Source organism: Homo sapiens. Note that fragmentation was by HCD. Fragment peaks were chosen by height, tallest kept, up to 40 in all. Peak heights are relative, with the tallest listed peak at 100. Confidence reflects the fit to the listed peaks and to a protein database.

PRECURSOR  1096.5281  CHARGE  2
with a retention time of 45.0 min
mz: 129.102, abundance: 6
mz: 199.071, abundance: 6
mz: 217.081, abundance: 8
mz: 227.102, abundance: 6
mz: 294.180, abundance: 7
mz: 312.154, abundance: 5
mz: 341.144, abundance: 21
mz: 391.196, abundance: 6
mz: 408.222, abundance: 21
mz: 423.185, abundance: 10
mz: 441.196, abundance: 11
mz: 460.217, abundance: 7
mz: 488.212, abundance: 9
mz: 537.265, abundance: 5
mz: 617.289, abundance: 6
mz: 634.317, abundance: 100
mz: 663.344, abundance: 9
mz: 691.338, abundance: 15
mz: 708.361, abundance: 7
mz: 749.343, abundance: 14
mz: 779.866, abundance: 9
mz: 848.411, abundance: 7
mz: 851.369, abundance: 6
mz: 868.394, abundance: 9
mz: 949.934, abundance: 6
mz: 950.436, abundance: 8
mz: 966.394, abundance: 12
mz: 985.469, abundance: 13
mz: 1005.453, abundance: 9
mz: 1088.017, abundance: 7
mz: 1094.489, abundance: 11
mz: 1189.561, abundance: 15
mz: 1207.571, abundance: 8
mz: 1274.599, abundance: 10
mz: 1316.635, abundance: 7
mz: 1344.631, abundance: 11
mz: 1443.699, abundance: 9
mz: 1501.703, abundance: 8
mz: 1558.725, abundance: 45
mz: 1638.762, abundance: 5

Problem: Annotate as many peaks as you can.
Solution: {"y5": 634.317, "b13": 1558.725, "y3": 408.222, "int. PEN": 341.144, "b10-18": 1189.561, "b6": 691.338, "y6": 749.343, "y8": 985.469, "b8": 966.394, "b9": 1094.489, "b4": 441.196, "b11": 1344.631, "b4-18": 423.185, "b13(2+)": 779.866, "a6": 663.344, "b12": 1443.699, "int. PENF": 488.212, "b10": 1207.571, "y12": 1501.703, "b16(2+) 13C": 950.436, "int. SE": 217.081, "a11": 1316.635, "parent-17(2+)": 1088.017, "y2": 294.180, "y7": 848.411, "y5-17": 617.289, "int. SE-18": 199.071, "b16(2+)": 949.934, "y1-18": 129.102, "y3-17": 391.196, "b7": 851.369, "int. PE": 227.102, "y4": 537.265, "y13": 1638.762, "b3": 312.154}

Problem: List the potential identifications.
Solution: (pyro)-QLSELHC(cam)DKLHVDPENFK, 0.99

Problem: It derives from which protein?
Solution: Hemoglobin subunit gamma-2 (HBG2, P69892), residues 88 to 105; the same sequence is also encoded elsewhere (other genes: 1).

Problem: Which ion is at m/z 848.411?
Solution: The ion y7 gives the peak at m/z 848.411; it corresponds to the last 7 residues (VDPENFK), charge 1+.